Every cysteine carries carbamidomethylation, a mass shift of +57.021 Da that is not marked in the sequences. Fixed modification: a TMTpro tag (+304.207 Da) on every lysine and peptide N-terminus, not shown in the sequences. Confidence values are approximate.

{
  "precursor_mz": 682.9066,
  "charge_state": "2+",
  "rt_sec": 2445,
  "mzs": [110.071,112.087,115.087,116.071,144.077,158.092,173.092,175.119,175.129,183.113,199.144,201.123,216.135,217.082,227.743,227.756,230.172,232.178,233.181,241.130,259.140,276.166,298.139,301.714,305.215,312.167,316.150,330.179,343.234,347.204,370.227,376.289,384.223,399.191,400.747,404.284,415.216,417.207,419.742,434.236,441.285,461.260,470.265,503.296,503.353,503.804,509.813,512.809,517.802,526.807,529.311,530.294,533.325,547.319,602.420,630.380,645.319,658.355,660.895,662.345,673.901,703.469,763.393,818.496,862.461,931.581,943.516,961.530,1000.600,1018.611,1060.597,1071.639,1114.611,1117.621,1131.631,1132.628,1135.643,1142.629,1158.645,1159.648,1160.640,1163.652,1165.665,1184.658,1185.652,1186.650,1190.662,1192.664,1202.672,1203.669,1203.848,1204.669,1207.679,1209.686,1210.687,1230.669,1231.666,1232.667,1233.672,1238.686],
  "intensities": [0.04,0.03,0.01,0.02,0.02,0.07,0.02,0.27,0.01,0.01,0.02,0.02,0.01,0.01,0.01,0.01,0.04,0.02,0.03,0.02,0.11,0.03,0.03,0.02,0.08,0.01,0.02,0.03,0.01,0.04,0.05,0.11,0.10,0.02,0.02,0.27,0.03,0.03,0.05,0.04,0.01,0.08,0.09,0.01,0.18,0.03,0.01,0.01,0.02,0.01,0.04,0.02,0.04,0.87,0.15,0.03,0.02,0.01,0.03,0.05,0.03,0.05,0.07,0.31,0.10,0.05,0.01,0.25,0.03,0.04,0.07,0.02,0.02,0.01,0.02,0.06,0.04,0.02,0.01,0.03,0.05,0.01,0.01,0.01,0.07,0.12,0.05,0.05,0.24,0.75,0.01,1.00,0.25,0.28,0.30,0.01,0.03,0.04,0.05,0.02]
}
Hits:
  VVVTDLSATR [very high, 99%]
Modified residues: only the fixed ones | Calculated monoisotopic mass: 1363.7996 Da | Precursor mass error: -0.7 ppm | Matched intensity: 44% | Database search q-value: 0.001 | Species: Homo sapiens | Observed mass: 1363.799 Da
Fragment ions:
m/z 112.09: Imm-R-NH3
m/z 158.09: y1-NH3
m/z 173.09: internal AT
m/z 175.12: y1
m/z 183.11: internal VT-H2O
m/z 199.14: internal VV
m/z 201.12: internal VT
m/z 217.08: internal TD
m/z 259.14: y2-NH3
m/z 276.17: y2
m/z 298.14: internal VTD-H2O
m/z 305.22: tag ion
m/z 316.15: internal VTD
m/z 330.18: y3-NH3
m/z 347.20: y3
m/z 376.29: a1
m/z 404.28: b1
m/z 415.22: internal VVTD
m/z 417.21: y4-NH3
m/z 434.24: y4
m/z 503.35: b2
m/z 529.31: y5-H2O
m/z 530.29: y5-NH3
m/z 547.32: y5
m/z 602.42: b3
m/z 645.32: y6-NH3
m/z 662.35: y6
m/z 673.90: precursor-H2O++
m/z 703.47: b4
m/z 763.39: y7
m/z 818.50: b5
m/z 862.46: y8
m/z 931.58: b6
m/z 943.52: y9-H2O
m/z 961.53: y9
m/z 1000.60: b7-H2O
m/z 1018.61: b7
m/z 1071.64: b8-H2O

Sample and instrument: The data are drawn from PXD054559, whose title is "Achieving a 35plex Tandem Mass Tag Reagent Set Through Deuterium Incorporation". The material is from Homo sapiens. Conditions of this sample: material: cells. Proteins were cut into peptides with trypsin. Which fragmentation method? HCD.